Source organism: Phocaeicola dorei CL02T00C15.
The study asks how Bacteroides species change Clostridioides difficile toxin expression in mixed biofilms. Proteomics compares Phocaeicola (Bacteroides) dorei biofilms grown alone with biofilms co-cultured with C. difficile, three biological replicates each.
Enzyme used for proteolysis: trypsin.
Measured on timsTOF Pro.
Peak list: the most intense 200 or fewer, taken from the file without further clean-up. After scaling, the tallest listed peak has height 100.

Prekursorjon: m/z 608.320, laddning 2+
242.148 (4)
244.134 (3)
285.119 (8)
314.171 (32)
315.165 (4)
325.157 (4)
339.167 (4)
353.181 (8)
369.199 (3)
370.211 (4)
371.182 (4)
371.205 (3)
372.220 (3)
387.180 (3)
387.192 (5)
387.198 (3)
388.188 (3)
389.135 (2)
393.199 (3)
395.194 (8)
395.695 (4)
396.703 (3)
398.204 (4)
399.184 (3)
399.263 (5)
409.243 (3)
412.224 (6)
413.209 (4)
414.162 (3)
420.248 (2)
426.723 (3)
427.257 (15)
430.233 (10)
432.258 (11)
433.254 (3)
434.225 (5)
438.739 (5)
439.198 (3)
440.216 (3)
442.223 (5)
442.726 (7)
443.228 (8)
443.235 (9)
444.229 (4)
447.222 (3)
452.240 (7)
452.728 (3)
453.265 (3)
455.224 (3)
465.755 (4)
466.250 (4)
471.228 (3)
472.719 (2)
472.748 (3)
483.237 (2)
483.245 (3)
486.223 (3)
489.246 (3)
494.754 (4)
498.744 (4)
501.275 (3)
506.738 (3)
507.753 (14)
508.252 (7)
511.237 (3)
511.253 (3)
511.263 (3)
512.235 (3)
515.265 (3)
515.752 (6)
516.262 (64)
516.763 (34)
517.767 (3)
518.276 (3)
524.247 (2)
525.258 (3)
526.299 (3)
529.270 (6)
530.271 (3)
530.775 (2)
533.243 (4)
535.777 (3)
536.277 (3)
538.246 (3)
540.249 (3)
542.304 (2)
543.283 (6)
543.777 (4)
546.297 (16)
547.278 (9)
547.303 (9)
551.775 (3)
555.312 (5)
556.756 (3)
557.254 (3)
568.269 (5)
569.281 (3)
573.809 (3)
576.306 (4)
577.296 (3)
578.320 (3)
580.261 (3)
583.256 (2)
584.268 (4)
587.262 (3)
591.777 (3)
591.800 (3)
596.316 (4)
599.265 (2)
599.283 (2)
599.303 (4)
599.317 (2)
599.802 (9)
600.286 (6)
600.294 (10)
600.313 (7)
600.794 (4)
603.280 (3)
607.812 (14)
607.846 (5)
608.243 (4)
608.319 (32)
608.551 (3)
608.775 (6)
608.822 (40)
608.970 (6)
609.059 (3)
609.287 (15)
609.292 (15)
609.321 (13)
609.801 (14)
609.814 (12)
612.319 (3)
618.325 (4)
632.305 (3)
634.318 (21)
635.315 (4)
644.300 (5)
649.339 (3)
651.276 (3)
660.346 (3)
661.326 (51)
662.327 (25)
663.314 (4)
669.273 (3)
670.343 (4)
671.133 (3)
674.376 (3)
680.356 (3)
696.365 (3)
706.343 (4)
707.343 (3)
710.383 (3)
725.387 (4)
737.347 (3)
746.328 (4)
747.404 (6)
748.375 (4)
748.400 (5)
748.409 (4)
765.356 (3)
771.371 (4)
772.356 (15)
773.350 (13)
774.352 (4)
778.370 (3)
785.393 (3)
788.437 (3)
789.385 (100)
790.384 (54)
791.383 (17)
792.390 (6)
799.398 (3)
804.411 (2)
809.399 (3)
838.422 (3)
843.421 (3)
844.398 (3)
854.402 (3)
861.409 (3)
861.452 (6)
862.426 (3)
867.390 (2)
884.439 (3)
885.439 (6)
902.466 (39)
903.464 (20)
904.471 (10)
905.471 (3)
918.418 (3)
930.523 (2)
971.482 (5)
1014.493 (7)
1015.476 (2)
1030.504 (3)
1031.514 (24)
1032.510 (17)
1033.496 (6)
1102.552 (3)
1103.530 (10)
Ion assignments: 432.258 (y4), 546.297 (y5), 661.326 (y6), 789.385 (y7), 395.194 (y7²⁺), 902.466 (y8), 1031.514 (y9), 516.262 (y9²⁺), 1102.552 (y10), 551.775 (y10²⁺), 314.171 (b3), 427.257 (b4), 555.312 (b5), 670.343 (b6), 529.270 (y5-NH3), 644.300 (y6-NH3), 771.371 (y7-H2O), 772.356 (y7-NH3), 885.439 (y8-NH3), 442.726 (y8-H2O²⁺), 443.228 (y8-NH3²⁺), 1014.493 (y9-NH3), 507.753 (y9-NH3²⁺), 409.243 (b4-H2O), 854.402 (b8-NH3), 399.263 (a4), 599.317 (precursor-H2O²⁺), 599.802 (precursor-NH3²⁺), 608.319 (precursor²⁺), 242.148 (int IQ), 315.165 (int NSI), 486.223 (int EIQD), 395.695 (y7²⁺ isotope), 508.252 (y9-NH3²⁺ isotope), 516.763 (y9²⁺ isotope), 530.271 (y5-NH3 isotope), 547.303 (y5 isotope), 608.822 (precursor²⁺ isotope), 662.327 (y6 isotope), 790.384 (y7 isotope), 791.383 (y7 2nd isotope), 792.390 (y7 3rd isotope), 903.464 (y8 isotope), 904.471 (y8 2nd isotope), 905.471 (y8 3rd isotope), 1032.510 (y9 isotope)
First choice: LAEIQDNSIGR
Confidence in the match: 99%
PTMs: none
Chemical formula: C50H86N16O19
Calculated mass: 1214.6255 Da
Explained intensity: 53%
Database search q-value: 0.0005
Protein: Alkyl hydroperoxide reductase C (ahpC, A0A5C6KXB7)
Protein positions: 134-144
Organism: Phocaeicola dorei